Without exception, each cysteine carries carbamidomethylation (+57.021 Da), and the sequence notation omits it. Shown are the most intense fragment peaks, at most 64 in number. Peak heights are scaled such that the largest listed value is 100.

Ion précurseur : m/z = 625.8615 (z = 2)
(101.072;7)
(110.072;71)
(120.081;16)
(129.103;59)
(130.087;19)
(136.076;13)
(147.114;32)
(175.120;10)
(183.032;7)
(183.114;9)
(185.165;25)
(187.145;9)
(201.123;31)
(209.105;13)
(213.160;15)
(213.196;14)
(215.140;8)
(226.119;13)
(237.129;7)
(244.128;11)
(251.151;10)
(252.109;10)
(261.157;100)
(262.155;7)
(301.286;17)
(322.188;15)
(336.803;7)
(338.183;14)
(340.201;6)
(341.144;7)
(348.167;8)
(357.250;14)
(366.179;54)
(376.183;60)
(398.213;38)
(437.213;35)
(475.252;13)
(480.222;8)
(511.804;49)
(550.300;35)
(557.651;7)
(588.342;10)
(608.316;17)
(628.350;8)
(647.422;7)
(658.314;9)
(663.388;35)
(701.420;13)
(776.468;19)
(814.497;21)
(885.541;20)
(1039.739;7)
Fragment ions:
y2 261.16
H immonium 110.07
y3 376.18
y1-18 129.10
b3 366.18
y9^2 511.80
b5 550.30
b4 437.21
b6 663.39
y1 147.11
a2 201.12
internal-LV-28 185.17
y8 885.54
b7 776.47
y1-17 130.09
internal-LHA 322.19
internal-LV 213.16
a3 338.18
y6 701.42
internal-HA 209.11
y4 475.25
y2-17 244.13
internal-LH 251.15
y5 588.34
b3-18 348.17
Best hit: N(+0.98)LHALILVN(+0.98)NK
ID confidence: highly likely, 95%
Modifications: deamidation on N1 and deamidation on N9
Molecular formula: C56H95N15O17
Theoretical neutral mass: 1249.7030 Da
Precursor error: +4.3 ppm
Share of listed intensity explained: 72%
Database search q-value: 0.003

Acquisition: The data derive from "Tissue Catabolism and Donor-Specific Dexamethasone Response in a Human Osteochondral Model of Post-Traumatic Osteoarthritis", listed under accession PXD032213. Organism: Homo sapiens. Experimental condition: material: articular cartilage; clinical group: normal (Collins grade 0-1); treatment: no treatment; time: 21 days culture; medium: low-glucose phenol red-free DMEM. The peptides result from digestion with trypsin. Acquired on Q Exactive HF-X with HCD.